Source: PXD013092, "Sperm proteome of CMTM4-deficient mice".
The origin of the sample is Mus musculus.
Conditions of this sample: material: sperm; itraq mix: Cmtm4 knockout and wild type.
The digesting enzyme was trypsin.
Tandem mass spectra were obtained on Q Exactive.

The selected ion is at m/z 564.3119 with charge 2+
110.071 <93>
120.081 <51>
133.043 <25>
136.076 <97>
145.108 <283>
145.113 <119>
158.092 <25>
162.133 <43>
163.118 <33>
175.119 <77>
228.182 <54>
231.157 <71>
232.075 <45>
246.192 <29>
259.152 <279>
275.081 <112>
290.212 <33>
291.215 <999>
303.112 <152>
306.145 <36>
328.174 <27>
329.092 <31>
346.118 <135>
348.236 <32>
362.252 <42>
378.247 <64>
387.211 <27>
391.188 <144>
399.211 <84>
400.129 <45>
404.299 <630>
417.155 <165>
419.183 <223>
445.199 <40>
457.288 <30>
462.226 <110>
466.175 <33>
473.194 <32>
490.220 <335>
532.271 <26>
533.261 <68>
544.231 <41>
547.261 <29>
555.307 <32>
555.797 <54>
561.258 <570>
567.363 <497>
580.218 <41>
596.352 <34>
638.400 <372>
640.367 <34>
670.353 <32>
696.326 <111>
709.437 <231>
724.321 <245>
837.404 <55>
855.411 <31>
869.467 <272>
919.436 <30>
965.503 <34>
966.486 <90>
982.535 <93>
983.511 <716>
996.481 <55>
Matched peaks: 291.215 y1+, 404.299 y2+, 567.363 y3+, 638.400 y4+, 709.437 y5+, 869.467 y6+, 259.152 b1+, 419.183 b2+, 490.220 b3+, 561.258 b4+, 724.321 b5+, 837.404 b6+, 473.194 b3-NH3+, 544.231 b4-NH3+, 231.157 a1+, 391.188 a2+, 462.226 a3+, 533.261 a4+, 696.326 a5+, 555.307 p-H2O++, 555.797 p-NH3++, 232.075 int(C(+57.02)A), 303.112 int(C(+57.02)AA), 306.145 int(AAY), 466.175 int(C(+57.02)AAY), 133.043 imm(C(cam)), 136.076 imm(Y), 145.108 intact tag
Best match: (+144.10)-NC(+57.02)AAYLK(+144.10) [99%]
Intensity explained: 70%
Backbone bonds with an ion: 6 of 6
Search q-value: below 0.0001
Residues the ladder does not order: none